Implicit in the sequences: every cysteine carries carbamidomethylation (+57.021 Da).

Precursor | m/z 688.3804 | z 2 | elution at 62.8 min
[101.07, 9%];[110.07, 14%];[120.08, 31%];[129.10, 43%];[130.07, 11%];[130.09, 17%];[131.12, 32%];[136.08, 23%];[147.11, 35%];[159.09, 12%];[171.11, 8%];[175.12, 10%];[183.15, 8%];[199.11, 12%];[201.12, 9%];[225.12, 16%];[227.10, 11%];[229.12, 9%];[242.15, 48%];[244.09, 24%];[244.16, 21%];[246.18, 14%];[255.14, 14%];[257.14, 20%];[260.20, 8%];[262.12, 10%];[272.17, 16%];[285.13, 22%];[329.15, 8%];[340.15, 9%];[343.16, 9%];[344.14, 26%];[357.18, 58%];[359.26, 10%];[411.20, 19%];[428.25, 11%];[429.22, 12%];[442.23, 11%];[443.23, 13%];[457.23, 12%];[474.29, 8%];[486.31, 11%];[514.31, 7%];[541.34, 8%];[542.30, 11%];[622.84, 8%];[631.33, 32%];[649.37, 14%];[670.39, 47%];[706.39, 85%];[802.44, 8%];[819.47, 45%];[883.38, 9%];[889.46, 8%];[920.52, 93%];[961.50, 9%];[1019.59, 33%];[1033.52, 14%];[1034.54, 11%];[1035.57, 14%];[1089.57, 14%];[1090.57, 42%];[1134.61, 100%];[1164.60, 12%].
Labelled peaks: 175.12: y1 +R; 272.17: y2 +P; 486.31: y4 +TL; 649.37: y5 +Y; 706.39: y6 +G; 819.47: y7 +I; 920.52: y8 +T; 1019.59: y9 +V; 1134.61: y10 +D; 242.15: b2 +LQ; 357.18: b3 +D; 255.14: y2-17; 802.44: y7-17; 622.84: y11-18^2; 225.12: b2-17; 340.15: b3-17; 171.11: IG internal; 201.12: VT internal; 244.09: QD internal; 343.16: QDV internal; 101.07: imm Q; 136.08: imm Y
Proposed peptide: LQDVTIGYTLPR (prob. 99%)
Formula: C62H102N16O19
Theoretical neutral mass: 1374.7507 Da
Share of listed intensity explained: 48%
Bonds covered: 9 of 11
From protein: TonB-dependent receptor, plug (PBR_2083, D8DY47)
Residues the ladder does not order: L1-Q2, T9-L10

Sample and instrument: The sample material stems from Segatella baroniae B14. Sample conditions: strain: B14; material: cells; medium: M2-B. Digestion: trypsin. MS2 spectra: HCD, acquired on Q Exactive HF.